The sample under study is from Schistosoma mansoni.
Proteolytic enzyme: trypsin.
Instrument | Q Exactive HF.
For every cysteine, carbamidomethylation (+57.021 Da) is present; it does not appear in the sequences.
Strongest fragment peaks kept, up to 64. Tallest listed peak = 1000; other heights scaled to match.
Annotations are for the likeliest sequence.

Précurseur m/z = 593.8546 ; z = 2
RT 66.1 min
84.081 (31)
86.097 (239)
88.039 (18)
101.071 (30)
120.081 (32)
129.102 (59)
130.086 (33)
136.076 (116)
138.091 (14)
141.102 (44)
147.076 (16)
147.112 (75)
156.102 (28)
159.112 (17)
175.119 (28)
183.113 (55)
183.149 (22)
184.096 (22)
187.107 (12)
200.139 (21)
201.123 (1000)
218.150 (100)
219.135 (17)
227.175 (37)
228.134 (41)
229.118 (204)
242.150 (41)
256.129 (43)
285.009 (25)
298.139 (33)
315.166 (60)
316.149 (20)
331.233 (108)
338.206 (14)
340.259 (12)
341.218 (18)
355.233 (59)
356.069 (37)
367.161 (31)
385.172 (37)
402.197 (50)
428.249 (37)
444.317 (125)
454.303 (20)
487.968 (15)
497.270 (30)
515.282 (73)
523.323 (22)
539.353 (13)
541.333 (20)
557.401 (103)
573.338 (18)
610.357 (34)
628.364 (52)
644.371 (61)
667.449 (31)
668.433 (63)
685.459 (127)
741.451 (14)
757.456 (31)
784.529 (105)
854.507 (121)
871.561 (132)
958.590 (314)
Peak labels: y1 at 147.11, y2 at 218.15, y3 at 331.23, y4 at 444.32, y5 at 557.40, y6 at 685.46, y7 at 784.53, y8 at 871.56, y9 at 958.59, b2 at 229.12, b3 at 316.15, y1-H2O at 129.10, y1-NH3 at 130.09, y2-H2O at 200.14, y6-NH3 at 668.43, b3-H2O at 298.14, b4-H2O at 385.17, a1 at 88.04, a2 at 201.12, internal SV-CO at 159.11, internal SV at 187.11, internal IL at 227.18, internal VQ at 228.13, internal QI at 242.15, internal SVQ at 315.17, internal ILL at 340.26, internal VQI at 341.22, internal QIL at 355.23, internal SSVQ at 402.20, internal SVQI at 428.25, internal VQIL at 454.30, imm(K-NH3) at 84.08, imm(L/I) at 86.10, imm(Q) at 101.07
Peptide call: DLSSVQILLAK
Reliability: 99%
Modified residues: none; Formula: C53H95N13O17; Theoretical neutral mass: 1185.6969 Da; Precursor mass error: -1.9 ppm; Explained intensity: 76%; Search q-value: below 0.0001; From protein: Spectrin alpha chain (A0A5K4F8H0); Species: Schistosoma mansoni; Precursor neutral mass: 1185.695 Da
Likely co-fragmented peptide: GLYPLAAIVDR, charge 2, m/z 594.34; its peaks: y1 at 175.12, y5 at 573.34, y6 at 644.37, y7 at 757.46, y8 at 854.51